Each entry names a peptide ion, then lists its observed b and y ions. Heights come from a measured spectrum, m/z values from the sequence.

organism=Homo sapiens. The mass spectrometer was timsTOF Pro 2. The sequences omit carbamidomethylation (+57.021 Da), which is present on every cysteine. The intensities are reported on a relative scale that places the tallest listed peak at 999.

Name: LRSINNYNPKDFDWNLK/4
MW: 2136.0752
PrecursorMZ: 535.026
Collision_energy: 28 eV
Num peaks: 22
270.192 632 b2
357.224 299 b3
374.240 299 y3
431.233 514 b7^2
470.309 744 b4
533.272 504 y8^2
560.319 318 y4
581.798 548 y9^2
584.351 999 b5
638.820 788 y10^2
658.341 710 b11^2
675.346 627 y5
698.394 524 b6
720.351 529 y11^2
777.373 519 y12^2
822.414 446 y6
861.458 353 b7
937.441 401 y7
975.501 103 b8
1065.536 441 y8
1072.553 358 b9
1162.589 666 y9

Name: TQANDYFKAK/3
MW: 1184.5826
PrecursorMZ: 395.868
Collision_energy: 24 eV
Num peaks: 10
218.150 407 y2
230.114 660 b2
328.692 999 y5^2
493.313 943 y4
530.221 518 b5
542.775 475 y9^2
656.377 906 y5
771.404 697 y6
885.446 426 y7
956.484 333 y8

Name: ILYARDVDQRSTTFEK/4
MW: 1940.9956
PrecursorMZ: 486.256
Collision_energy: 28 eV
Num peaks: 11
276.155 384 y2
423.224 176 y3
461.276 384 b4
498.759 999 y8^2
524.271 274 y4
556.273 192 y9^2
605.807 505 y10^2
663.320 403 y11^2
712.351 364 y6
776.889 517 y13^2
1210.606 243 y10

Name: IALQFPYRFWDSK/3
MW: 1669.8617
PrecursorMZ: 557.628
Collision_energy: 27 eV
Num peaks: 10
298.213 595 b3
535.251 497 y4
549.772 890 y8^2
623.306 600 y9^2
687.336 316 y10^2
743.878 999 y11^2
779.396 781 y12^2
838.421 569 y6
1001.484 404 y7
1098.537 528 y8

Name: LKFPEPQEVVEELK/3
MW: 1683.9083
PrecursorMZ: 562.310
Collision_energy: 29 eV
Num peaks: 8
389.255 604 b3
518.282 559 y4
535.790 984 y9^2
615.350 924 b5
617.350 999 y5
716.419 693 y6
845.461 336 y7
969.504 552 b8